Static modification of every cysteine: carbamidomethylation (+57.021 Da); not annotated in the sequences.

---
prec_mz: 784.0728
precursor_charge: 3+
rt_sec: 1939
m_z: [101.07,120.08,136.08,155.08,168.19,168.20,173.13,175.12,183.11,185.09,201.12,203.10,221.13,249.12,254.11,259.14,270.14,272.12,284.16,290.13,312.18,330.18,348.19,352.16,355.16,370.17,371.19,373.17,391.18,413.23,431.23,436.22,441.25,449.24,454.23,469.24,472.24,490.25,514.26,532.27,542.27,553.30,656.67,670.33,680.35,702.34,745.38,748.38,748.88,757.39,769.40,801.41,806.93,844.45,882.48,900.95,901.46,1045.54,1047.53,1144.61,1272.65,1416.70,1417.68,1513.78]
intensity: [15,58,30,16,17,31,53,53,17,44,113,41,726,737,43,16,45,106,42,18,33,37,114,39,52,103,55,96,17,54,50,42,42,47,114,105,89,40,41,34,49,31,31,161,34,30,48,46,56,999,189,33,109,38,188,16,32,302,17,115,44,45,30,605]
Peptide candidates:
1) TFVTTSTVPGSQVYLVQETHR, probability 0.99
Modifications: none; Elemental formula: C104H164N28O34; Error: +0.0 ppm; Backbone bonds with an ion: 15 of 20; Residues the ladder does not order: T1-F2, T5-T7, P9-G10, S11-Q12
Fragment ions:
| m/z | ion |
|---|---|
| 101.07 | immonium Q |
| 120.08 | immonium F |
| 136.08 | immonium Y |
| 155.08 | internal PG |
| 173.13 | internal VT-CO |
| 175.12 | y1+ |
| 183.11 | internal VT-H2O |
| 185.09 | internal TT-H2O |
| 201.12 | internal VT |
| 203.10 | internal TT |
| 221.13 | a2+ |
| 249.12 | b2+ |
| 272.12 | internal TTS-H2O |
| 290.13 | internal TTS |
| 312.18 | y2+ |
| 330.18 | b3-H2O+ |
| 348.19 | b3+ |
| 370.17 | internal PGSQ |
| 391.18 | internal TTST |
| 413.23 | y3+ |
| 431.23 | b4-H2O+ |
| 449.24 | b4+ |
| 469.24 | internal PGSQV |
| 514.26 | y8-H2O++ |
| 532.27 | b5-H2O+ |
| 542.27 | y4+ |
| 670.33 | y5+ |
| 680.35 | y11++ |
| 748.38 | y13-H2O++ |
| 748.88 | y13-NH3++ |
| 757.39 | y13++ |
| 769.40 | y6+ |
| 806.93 | y14++ |
| 882.48 | y7+ |
| 1045.54 | y8+ |
| 1144.61 | y9+ |
| 1513.78 | y13+ |

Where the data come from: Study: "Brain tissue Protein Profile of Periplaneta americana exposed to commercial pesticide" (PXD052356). The sample is from Periplaneta americana. Recorded for this sample: material: brain tissue; treatment: commercial pesticide (Laxman Rekha). Digestion protease: trypsin. Fragmentation: HCD; instrument: Q Exactive.